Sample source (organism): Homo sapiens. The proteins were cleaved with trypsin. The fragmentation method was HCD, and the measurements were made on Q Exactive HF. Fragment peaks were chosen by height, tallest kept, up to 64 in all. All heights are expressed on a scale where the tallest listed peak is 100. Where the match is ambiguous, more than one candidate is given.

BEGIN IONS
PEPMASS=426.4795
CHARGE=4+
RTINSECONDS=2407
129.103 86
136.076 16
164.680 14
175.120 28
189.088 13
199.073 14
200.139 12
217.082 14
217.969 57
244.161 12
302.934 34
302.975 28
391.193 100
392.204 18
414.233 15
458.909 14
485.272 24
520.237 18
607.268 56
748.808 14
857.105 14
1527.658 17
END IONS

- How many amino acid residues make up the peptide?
  Residues: 15.

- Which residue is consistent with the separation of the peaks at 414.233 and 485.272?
  The observed gap, 71.039, agrees with the residue mass of alanine (A), 71.037.

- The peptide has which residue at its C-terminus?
  It is arginine (R).

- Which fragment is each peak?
  y1 +R	175.120
y3 +SE	391.193
y4 +E	520.237
y5 +S	607.268
b2 +AK	200.139
b4 +DV	414.233
b5 +A	485.272
internal ES-CO	189.088
internal ES-H2O	199.073
internal ES	217.082

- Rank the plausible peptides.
  AKDVAIKQIESESER
Est. probability: 99%
Not ruled out: n/a

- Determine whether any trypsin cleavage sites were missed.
  2, on the C-terminal side of K2 and K7.

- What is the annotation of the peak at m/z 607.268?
  Ion y5 is the peak at m/z 607.268: the last 5 residues (SESER), charge 1+.

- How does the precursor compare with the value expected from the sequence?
  Theoretical m/z = 426.4797, thus error = -0.5 ppm.

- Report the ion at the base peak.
  Peak at m/z 391.193, assigned y3: the last 3 residues (SER), charge 1+.